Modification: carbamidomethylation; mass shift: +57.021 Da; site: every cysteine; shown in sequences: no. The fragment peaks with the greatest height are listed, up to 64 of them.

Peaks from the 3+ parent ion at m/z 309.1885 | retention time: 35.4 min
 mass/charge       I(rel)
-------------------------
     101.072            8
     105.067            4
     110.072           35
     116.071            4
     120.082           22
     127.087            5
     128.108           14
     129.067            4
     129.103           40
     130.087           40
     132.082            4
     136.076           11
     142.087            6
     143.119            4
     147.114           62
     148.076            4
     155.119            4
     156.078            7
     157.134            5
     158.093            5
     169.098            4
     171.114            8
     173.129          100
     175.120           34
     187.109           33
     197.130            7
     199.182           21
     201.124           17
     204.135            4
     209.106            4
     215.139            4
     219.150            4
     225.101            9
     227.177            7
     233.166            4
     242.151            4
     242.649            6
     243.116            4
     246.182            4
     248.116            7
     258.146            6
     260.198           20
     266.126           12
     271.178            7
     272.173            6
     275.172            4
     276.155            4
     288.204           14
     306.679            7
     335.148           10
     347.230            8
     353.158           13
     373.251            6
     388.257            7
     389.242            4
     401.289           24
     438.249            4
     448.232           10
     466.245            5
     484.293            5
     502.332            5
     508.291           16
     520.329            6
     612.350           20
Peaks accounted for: 173.129 [a2], 147.114 [y1], 130.087 [y1-NH3], 129.103 [y1-H2O], 110.072 [imm. H], 199.182 [int IL-CO], 612.350 [y6], 260.198 [y2], 201.124 [b2], 353.158 [int GAHS], 266.126 [int GAH], 225.101 [int HS], 171.114 [int LG], 101.072 [int GA-CO], 347.230 [y3], 227.177 [int IL], 306.679 [y6++], 242.649 [y4++], 484.293 [y4], 129.067 [int GA], 242.151 [int LGA], 143.119 [int LG-CO], 209.106 [int AH]
Match: SILGAHSIK
Chance of being right: 0.99
Close rivals: none close
Chemical formula: C41H72N12O12
Share of listed intensity explained: 57%
Backbone bonds with an ion: 6 of 8
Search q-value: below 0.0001
Neutral mass: 924.544 Da

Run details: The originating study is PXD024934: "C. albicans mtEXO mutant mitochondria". Origin (species): Candida albicans. Experimental condition: material: isolated mitochondria; extract: FASP trypsin digest. Peptides were generated by digestion with trypsin. Peptides were fragmented with HCD and the spectra were recorded on LTQ Orbitrap Elite.